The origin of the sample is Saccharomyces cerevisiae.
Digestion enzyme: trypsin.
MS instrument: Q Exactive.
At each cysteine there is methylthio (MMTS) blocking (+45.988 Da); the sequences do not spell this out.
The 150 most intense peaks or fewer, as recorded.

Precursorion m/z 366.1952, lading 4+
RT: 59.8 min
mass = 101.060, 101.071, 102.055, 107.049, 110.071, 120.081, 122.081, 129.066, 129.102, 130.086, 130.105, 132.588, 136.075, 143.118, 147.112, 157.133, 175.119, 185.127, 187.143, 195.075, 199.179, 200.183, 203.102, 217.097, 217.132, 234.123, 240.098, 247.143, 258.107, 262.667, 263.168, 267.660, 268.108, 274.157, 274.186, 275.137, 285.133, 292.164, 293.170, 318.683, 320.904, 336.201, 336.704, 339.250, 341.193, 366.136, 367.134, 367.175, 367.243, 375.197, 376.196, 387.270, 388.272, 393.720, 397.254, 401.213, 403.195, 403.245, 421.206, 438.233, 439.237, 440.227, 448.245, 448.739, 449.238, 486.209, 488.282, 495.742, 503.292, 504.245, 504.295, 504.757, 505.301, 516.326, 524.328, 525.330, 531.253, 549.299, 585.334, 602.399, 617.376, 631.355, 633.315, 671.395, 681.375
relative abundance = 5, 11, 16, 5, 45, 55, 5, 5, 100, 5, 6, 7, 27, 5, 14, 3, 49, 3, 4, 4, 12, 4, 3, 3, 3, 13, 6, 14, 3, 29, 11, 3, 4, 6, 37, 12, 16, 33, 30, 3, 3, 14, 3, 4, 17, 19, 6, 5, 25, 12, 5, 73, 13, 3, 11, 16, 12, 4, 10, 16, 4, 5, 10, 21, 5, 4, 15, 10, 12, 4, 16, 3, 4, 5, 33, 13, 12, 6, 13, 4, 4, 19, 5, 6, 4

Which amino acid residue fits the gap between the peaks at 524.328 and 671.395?
The separation is 147.067, consistent with phenylalanine (F) at residue mass 147.068.

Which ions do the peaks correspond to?
y(1) +R at 175.119, y(2) +V at 274.186, y(3) +L at 387.270, y(4) +H at 524.328, y(4)^2+ at 262.667, y(5) +F at 671.395, y(5)^2+ at 336.201, b(2) +KY at 292.164, b(3) +E at 421.206, b(4)^2+ +Q at 275.137, y(7)-NH3^2+ at 448.739, b(2)-H2O at 274.157, b(3)-H2O at 403.195, b(4)-H2O at 531.253, EQ-H2O internal at 240.098, EQ internal at 258.107, FH internal at 285.133, imm. Q at 101.071, imm. E at 102.055, imm. H at 110.071, imm. F at 120.081, imm. Y at 136.075, y(4)^2+ iso1 at 263.168, y(5)^2+ iso1 at 336.704, y(3) iso1 at 388.272, y(7)-NH3^2+ iso1 at 449.238, y(4) iso1 at 525.330

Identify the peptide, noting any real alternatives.
#1 KYEQQNFHLVR | 99%

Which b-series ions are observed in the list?
b2, b3 and b4.

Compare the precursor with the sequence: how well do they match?
theoretical_mz=366.1954; error=-0.5 ppm.

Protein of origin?
m7GpppX diphosphatase (DCS1, Q06151), residues 126 to 136.